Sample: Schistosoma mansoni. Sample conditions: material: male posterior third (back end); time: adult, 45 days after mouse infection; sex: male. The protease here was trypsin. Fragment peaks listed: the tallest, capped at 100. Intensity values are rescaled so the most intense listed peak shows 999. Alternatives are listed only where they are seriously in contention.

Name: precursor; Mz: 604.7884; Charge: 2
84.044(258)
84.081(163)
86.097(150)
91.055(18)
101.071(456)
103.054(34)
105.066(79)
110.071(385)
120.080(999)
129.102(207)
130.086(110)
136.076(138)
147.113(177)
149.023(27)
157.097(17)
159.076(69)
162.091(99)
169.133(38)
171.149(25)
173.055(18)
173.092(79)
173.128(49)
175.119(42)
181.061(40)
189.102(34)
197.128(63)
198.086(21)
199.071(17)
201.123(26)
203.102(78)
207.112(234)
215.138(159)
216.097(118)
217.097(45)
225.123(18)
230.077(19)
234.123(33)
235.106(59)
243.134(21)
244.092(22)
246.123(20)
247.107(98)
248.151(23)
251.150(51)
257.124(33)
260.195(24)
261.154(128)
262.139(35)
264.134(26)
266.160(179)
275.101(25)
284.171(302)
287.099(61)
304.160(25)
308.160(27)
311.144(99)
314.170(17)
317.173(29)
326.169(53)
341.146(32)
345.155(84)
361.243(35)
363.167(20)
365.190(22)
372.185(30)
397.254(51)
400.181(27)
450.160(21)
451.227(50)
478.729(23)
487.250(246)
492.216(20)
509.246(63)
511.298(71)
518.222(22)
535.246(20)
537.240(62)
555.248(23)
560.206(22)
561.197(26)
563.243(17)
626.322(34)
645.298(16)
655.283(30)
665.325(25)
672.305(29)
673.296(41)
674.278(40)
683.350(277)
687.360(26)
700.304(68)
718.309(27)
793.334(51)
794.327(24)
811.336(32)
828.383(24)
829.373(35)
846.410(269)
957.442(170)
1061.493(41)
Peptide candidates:
  FSQYGDNLHK [99%]
Mods: none; Chemical formula: C54H77N15O17; Calculated monoisotopic mass: 1207.5622 Da; Intensity explained: 65%; Bond coverage: 9 of 9; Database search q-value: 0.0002; Order not shown by the fragments: none
Assigned peaks: 84.044 imm. Q-NH3, 84.081 imm. K-NH3, 86.097 imm. L/I, 101.071 imm. Q, 110.071 imm. H, 120.080 imm. F, 129.102 y1-H2O, 130.086 y1-NH3, 136.076 imm. Y, 147.113 y1, 173.055 int(GD), 198.086 int(SQ-H2O), 207.112 a2, 216.097 int(SQ), 217.097 b2-H2O, 230.077 int(DN), 235.106 b2, 251.150 int(LH), 266.160 y2-H2O, 284.171 y2, 287.099 int(GDN), 345.155 b3-H2O, 363.167 b3, 365.190 int(NLH), 397.254 y3, 400.181 int(GDNL), 450.160 int(YGDN), 478.729 y8-H2O++, 511.298 y4, 626.322 y5, 665.325 y6-H2O, 683.350 y6, 829.373 y7-NH3, 846.410 y7, 957.442 y8-NH3, 1061.493 y9